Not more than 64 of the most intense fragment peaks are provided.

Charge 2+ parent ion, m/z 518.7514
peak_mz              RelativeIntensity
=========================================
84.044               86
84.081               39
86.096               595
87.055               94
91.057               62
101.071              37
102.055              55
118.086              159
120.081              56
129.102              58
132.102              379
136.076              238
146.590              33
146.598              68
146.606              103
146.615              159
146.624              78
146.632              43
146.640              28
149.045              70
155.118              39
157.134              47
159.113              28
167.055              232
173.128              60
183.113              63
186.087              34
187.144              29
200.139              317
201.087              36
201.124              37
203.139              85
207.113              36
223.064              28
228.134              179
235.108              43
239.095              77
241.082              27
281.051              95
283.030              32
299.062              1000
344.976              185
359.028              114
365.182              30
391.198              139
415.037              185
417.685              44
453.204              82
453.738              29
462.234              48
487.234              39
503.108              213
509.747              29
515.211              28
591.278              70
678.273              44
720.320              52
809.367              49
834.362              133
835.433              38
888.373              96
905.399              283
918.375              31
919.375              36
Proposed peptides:
- NLYAEENAI	very high, 99%
Elemental formula: C45H69N11O17 | Monoisotopic mass: 1035.4873 Da | Precursor mass error: +0.9 ppm | From protein: Tumor susceptibility gene 101 protein (TSG101, Q99816) | Protein's organism: Homo sapiens | Measured neutral mass: 1035.488 Da | Order not fixed by the main ion series: N1-L2
Ions assigned: immonium E-H2O 84.044; immonium L/I 86.096; a1 87.055; immonium E 102.055; y1 132.102; immonium Y 136.076; int(NA) 186.087; a2 200.139; int(AE) 201.087; y2 203.139; int(YA-CO) 207.113; b2 228.134; int(YA) 235.108; b3 391.198; b4 462.234; parent-H2O++ 509.747; b5 591.278; b6 720.320; y7 809.367; b7 834.362; b8-NH3 888.373; b8 905.399

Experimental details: The biological material was derived from Homo sapiens. Conditions of this sample: run type: fraction series; strain: SK-N-MC expressing HLA-A*02:01; material: cells; health: Ewing sarcoma; treatment: interferon gamma; dose: 100 IU/mL; time: 24 h; extract: HLA class I peptides (bb7.2 immunoprecipitation); fraction: 6. Note that the peptides were measured with no protease digestion. Tandem mass spectra were obtained on Orbitrap Fusion by means of HCD fragmentation.